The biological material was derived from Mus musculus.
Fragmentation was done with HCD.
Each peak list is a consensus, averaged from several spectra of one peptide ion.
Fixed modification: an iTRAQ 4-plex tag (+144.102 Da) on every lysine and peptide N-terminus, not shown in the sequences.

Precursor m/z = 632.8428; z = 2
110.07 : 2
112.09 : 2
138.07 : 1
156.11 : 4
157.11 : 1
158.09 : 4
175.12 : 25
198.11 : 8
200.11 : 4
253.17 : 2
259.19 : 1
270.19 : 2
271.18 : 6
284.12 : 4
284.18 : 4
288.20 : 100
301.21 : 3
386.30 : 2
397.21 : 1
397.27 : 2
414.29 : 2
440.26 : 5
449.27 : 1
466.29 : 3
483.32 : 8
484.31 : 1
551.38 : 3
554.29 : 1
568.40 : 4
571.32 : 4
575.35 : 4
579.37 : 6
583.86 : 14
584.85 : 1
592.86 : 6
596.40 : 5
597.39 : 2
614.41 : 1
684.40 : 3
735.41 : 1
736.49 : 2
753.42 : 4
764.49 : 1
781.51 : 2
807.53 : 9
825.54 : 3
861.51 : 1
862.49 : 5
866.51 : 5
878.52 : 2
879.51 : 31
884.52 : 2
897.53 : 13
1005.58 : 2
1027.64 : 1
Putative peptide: QLPVVT[Phospho]DIR
Probability correct: 90%
Runners-up: RLS[Phospho]LPADIR 5%
PTMs: phosphorylation on T6
Calculated monoisotopic mass: 1263.6710 Da
Intensity explained: 61%
Cleavages seen: 3 of 8
Assigned peaks for the first candidate:
175.12	y1
288.20	y2
483.32	b3
157.11	y1-H2O
158.09	y1-NH3
270.19	y2-H2O
271.18	y2-NH3
284.12	y4-NH3²⁺
684.40	y6-H3PO4
466.29	b3-NH3
764.49	b6-H3PO4
879.51	b7-H3PO4
583.86	prec-H3PO4²⁺
112.09	Imm-R-NH3